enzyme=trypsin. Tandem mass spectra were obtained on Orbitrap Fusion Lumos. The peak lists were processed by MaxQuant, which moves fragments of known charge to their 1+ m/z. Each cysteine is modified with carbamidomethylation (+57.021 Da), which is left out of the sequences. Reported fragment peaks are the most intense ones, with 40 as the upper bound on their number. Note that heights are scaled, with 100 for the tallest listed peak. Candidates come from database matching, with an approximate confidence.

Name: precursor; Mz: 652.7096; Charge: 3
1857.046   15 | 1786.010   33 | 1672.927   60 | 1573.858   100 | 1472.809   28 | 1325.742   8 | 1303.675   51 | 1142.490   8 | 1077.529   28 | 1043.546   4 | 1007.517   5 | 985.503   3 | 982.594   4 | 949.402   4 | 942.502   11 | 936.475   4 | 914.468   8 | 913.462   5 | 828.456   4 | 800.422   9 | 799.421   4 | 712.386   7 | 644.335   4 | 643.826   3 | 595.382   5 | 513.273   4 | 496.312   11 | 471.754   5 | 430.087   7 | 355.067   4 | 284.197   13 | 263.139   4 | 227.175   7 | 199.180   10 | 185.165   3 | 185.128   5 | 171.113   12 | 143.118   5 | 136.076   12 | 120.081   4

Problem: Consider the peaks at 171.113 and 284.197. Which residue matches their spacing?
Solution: Delta = 113.084; match: leucine or isoleucine (L/I) (residue mass 113.084).

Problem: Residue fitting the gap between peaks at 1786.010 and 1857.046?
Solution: Subtraction gives 71.036, which matches the residue mass of alanine (A) (71.037).

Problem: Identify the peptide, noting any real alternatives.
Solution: VALVTFNSAAHNK[Label:13C(6)15N(2)]PSLIR[Label:13C(6)15N(4)]
Estimated confidence: 0.99

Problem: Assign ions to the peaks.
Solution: y14 at 1573.86 | y15 at 1672.93 | y16 at 1786.01 | y13 at 1472.81 | y17 at 1857.05 | b3 at 284.20 | b2 at 171.11 | int(LI-CO) at 199.18 | y12 at 1325.74 | int(LI) at 227.18 | a2 at 143.12 | y1 at 185.13 | y5 at 595.38 | immonium F at 120.08 | y8 at 982.59 | y15-NH3^2+ at 828.46

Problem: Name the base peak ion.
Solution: At m/z 1573.858 the ion is y14, which denotes the last 14 residues (TFNSAAHNKPSLIR), charge 1+.

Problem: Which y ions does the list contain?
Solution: y1, y5, y8, y12, y13, y14, y15, y16 and y17.

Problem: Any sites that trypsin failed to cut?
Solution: None were missed.

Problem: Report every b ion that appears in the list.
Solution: b2 and b3.